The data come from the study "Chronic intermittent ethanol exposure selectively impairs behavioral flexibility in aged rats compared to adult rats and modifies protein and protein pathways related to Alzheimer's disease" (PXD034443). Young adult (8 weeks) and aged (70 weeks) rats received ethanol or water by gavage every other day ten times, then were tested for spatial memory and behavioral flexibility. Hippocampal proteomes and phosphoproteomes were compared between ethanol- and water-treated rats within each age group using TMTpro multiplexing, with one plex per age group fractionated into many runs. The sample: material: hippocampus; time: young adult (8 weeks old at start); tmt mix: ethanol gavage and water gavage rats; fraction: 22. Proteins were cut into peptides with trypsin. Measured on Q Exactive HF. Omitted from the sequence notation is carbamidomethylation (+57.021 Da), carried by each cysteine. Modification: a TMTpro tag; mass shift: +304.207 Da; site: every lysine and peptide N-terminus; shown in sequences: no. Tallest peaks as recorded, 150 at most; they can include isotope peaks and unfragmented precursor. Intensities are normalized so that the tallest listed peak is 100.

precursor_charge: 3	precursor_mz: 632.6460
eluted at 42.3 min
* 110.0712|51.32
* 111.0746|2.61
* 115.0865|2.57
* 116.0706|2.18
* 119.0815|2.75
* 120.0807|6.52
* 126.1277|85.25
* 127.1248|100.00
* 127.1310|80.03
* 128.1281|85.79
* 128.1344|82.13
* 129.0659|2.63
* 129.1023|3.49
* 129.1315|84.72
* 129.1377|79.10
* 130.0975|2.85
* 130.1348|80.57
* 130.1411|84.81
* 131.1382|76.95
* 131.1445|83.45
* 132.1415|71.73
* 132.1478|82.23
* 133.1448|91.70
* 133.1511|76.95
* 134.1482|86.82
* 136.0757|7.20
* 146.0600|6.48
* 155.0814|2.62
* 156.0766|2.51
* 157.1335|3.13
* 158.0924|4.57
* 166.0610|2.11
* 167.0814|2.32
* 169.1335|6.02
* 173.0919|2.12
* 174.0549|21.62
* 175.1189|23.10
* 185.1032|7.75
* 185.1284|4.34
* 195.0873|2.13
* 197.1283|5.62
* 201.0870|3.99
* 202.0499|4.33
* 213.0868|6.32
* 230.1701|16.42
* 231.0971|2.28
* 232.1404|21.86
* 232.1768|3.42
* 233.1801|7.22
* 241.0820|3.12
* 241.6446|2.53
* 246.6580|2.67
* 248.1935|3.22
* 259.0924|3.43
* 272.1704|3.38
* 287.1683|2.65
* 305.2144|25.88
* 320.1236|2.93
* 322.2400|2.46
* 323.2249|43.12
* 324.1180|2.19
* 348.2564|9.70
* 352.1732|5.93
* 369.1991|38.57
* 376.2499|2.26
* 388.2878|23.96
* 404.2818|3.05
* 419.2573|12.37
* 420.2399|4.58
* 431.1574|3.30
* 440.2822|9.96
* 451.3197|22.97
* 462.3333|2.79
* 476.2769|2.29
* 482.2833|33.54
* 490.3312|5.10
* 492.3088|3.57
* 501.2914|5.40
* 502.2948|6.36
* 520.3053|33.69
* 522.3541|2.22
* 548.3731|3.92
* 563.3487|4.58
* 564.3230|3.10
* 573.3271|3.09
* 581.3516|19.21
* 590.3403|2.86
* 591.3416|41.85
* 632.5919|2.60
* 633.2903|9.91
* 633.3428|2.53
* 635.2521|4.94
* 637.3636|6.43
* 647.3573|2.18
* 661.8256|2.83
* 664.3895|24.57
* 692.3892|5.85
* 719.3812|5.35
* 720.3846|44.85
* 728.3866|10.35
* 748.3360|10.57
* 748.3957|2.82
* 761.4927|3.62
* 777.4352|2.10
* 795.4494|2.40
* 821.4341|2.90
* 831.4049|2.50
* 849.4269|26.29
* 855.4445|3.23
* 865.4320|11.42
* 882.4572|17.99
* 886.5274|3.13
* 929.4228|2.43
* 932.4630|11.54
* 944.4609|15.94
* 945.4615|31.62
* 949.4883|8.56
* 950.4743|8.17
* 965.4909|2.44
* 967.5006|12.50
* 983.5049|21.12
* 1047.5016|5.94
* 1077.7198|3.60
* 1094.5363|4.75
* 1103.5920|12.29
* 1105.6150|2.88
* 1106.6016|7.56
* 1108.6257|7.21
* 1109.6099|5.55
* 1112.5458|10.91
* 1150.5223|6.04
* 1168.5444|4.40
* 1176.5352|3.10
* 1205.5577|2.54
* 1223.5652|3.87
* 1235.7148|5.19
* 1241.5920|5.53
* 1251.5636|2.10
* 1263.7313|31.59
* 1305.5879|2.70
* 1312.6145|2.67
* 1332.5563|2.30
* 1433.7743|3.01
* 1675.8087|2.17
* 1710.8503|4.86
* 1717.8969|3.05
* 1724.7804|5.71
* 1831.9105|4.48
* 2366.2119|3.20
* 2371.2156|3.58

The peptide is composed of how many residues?
A total of 13 residues.

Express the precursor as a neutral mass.
The calculation (m/z − 1.00728) × 3 returns 1894.916 Da.

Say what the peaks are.
y1 +R 175.1189 | y2 +G 232.1404 | y3 +H 369.1991 | y3 2+ 185.1032 | y4 +I 482.2833 | y4 2+ 241.6446 | y5 +V 581.3516 | y6 +M[+15.9949] 728.3866 | y8 +TW[+31.9898] 1047.5016 | y9 +E 1176.5352 | y10 +E 1305.5879 | b1 +N 419.2573 | b2 +T 520.3053 | b3 +A 591.3416 | b4 +E 720.3846 | b5 +E 849.4269 | b6 +T 950.4743 | b7 +W[+31.9898] 1168.5444 | y1-NH3 158.0924 | y3-NH3 352.1732 | y5-NH3 564.3230 | y6-CH4SO 664.3895 | y7-CH4SO 882.4572 | y7-NH3 929.4228 | y8-CH4SO 983.5049 | y9-CH4SO 1112.5458 | y10-CH4SO 1241.5920 | b2-H2O 502.2948 | b3-H2O 573.3271 | b6-H2O 932.4630 | b7-H2O 1150.5223 | a2 492.3088 | a3 563.3487 | a4 692.3892 | a5 821.4341 | internal TA-H2O 155.0814 | internal TA 173.0919 | internal HG 195.0873 | internal AE 201.0870 | internal ET-H2O 213.0868 | internal ET 231.0971 | internal EE-H2O 241.0820 | internal EE 259.0924 | internal TW[+31.9898] 320.1236 | Imm-H 110.0712 | cleaved tag 305.2144 | reporter 126.1277 | reporter 127.1248 | reporter 127.1310 | reporter 128.1281 | reporter 128.1344 | reporter 129.1315 | reporter 129.1377 | reporter 130.1348 | reporter 130.1411 | reporter 131.1382 | reporter 131.1445 | reporter 132.1415 | reporter 132.1478 | reporter 133.1448 | reporter 133.1511 | reporter 134.1482 | Imm-H isotope 111.0746

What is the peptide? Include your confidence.
NTAEETW[+31.9898]M[+15.9949]VIHGR [good]

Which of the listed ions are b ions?
b1, b2, b3, b4, b5, b6 and b7.

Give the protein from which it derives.
Cytochrome b5 type B (Cyb5b, P04166), residues 32 to 44.

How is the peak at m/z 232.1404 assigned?
m/z 232.1404 = y2; the last 2 residues (GR), charge 1+.